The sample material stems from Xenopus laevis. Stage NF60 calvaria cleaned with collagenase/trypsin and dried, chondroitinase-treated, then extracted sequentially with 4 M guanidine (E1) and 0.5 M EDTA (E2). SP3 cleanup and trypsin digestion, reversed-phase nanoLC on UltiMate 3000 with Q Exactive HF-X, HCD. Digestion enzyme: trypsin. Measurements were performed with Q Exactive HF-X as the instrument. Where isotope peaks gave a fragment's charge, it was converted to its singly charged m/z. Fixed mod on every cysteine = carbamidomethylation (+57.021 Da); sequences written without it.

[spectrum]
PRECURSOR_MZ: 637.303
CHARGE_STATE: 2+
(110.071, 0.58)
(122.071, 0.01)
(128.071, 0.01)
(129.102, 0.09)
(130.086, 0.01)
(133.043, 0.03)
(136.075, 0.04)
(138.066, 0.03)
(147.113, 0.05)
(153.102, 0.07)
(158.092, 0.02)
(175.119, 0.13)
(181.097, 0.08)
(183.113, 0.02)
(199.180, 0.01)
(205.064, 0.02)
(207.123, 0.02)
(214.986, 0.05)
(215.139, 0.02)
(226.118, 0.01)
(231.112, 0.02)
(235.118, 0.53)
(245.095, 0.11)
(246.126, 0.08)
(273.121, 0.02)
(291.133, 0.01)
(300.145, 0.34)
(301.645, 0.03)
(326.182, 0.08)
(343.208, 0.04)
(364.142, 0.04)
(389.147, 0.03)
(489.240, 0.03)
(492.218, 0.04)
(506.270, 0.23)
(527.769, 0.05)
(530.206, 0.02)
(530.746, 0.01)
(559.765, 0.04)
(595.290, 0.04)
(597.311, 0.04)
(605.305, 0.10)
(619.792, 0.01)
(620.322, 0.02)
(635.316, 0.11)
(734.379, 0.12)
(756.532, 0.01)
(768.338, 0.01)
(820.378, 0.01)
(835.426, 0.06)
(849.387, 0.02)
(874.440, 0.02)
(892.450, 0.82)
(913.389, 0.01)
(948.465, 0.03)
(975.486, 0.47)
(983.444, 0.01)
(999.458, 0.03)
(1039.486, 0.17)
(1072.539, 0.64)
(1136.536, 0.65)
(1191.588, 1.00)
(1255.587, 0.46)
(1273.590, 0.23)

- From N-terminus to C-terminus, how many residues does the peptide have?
  The peptide has 11 residues.

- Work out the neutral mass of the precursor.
  The m/z less the proton mass (1.00728), all multiplied by 2, is 1272.591 Da.

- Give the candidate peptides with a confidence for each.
    HPM[+15.9949]GTVEYPAR	confident, 99%

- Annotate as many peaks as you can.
  y1 (175.12); y3 (343.21); y4 (506.27); y5 (635.32); y6 (734.38); y7 (835.43); y8 (892.45); y9 (1039.49); y10 (1136.54); b2 (235.12); b7 (768.34); y1-NH3 (158.09); y3-NH3 (326.18); y4-NH3 (489.24); y8-H2O (874.44); y9-CH4SO (975.49); y10-CH4SO (1072.54); y10-H2O++ (559.77); b3-H2O (364.14); b8-H2O (913.39); a2 (207.12); p-CH4SO++ (605.31); p (1273.59); M[+15.9949]G internal (205.06); PM[+15.9949] internal (245.10); imm. H (110.07); imm. Y (136.08)